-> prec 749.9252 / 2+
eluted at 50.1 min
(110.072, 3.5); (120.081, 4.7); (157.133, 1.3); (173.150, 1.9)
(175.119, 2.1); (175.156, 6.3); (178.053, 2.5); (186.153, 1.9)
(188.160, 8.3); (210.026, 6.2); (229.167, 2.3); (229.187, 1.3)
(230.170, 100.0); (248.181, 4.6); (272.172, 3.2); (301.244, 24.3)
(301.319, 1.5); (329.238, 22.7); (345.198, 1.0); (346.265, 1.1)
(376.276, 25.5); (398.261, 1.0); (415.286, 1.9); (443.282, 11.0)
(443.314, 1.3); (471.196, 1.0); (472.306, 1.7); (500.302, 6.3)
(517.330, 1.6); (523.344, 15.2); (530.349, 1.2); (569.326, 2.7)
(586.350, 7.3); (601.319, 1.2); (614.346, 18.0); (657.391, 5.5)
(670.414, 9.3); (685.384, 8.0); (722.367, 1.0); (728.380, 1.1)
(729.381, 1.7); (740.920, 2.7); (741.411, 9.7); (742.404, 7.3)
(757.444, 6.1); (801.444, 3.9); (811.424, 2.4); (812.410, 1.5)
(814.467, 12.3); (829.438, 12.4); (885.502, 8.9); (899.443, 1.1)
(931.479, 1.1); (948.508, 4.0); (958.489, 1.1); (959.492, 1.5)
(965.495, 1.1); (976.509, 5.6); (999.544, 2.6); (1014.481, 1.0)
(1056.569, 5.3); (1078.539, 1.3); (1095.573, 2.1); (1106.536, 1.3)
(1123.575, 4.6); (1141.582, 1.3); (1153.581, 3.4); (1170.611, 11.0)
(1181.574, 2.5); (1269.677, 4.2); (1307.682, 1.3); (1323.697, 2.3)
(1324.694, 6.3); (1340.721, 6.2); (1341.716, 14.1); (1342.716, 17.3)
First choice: (tmt)-VNGNAGSFFK(tmt)
Certainty: almost certain, 99%
Mods: a TMT 6/10/11-plex tag on the N-terminus and a TMT 6/10/11-plex tag on K10; Backbone bonds with an ion: 9 of 9; Precursor neutral mass: 1497.836 Da; Order not fixed by the main ion series: none
Marked peaks: 376.28 [y1] | 523.34 [y2] | 670.41 [y3] | 757.44 [y4] | 814.47 [y5] | 885.50 [y6] | 999.54 [y7] | 1056.57 [y8] | 1170.61 [y9] | 329.24 [b1] | 443.28 [b2] | 500.30 [b3] | 614.35 [b4] | 685.38 [b5] | 742.40 [b6] | 829.44 [b7] | 976.51 [b8] | 1123.58 [b9] | 1153.58 [y9-NH3] | 811.42 [b7-H2O] | 812.41 [b7-NH3] | 958.49 [b8-H2O] | 301.24 [a1] | 415.29 [a2] | 472.31 [a3] | 586.35 [a4] | 657.39 [a5] | 801.44 [a7] | 948.51 [a8] | 1095.57 [a9] | 740.92 [parent-H2O 2+] | 741.41 [parent-NH3 2+] | 120.08 [imm(F)] | 230.17 [intact tag]

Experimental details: Digestion enzyme: trypsin.